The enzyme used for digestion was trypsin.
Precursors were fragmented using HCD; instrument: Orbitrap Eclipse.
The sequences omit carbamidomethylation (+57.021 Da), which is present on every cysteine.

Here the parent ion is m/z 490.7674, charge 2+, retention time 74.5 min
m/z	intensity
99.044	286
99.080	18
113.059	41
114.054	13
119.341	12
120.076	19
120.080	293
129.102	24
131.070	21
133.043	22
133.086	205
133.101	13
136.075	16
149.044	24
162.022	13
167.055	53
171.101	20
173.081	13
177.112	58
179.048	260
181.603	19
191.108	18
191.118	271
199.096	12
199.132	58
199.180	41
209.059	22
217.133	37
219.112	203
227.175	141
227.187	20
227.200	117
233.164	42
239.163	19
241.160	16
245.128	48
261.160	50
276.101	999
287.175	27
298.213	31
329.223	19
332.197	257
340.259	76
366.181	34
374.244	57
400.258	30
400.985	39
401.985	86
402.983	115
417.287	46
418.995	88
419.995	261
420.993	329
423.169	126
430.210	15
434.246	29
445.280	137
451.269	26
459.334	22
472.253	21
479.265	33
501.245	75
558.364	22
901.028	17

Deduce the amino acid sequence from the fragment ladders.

Precursor: m/z 490.7674; charge: 2+; neutral mass: 979.520 Da.

y series (read from the C-terminus; start 19.018, water plus a proton):
y1 179.048: +160.030 = C(+57.02)
y2 276.101: +97.053 = P
y3 423.169: +147.068 = F
Last y ion to whole peptide (MH+): 557.36 = residues not identified by this step

The b ions, taken from the N-terminus, build up from a proton (1.007):
b2 219.112: +218.105 = a gap consistent with A + F
b3 332.197: +113.085 = L/I
b4 445.280: +113.083 = L/I
b5 558.364: +113.084 = L/I
From: last b ion; to: whole peptide (MH+ - H2O); difference: 404.15 = residues not identified by this step

Partial sequence: [218.105]LLLFPC. L stands for leucine or isoleucine, which have the same mass.

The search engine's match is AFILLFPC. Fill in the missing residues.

Gap 218.105 -> AF (218.106)
Calculated mass 979.520 Da; observed 979.520 Da.

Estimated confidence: 99%
Fragment annotation: 179.05 is y1 | 276.10 is y2 | 423.17 is y3 | 219.11 is b2 | 332.20 is b3 | 445.28 is b4 | 558.36 is b5 | 191.12 is a2 | 417.29 is a4 | 199.18 is internal IL-CO | 217.13 is internal FP-CO | 227.18 is internal IL | 233.16 is internal FI-CO | 245.13 is internal FP | 261.16 is internal FI | 340.26 is internal ILL | 374.24 is internal FIL | 120.08 is Imm-F | 133.04 is Imm-C(cam)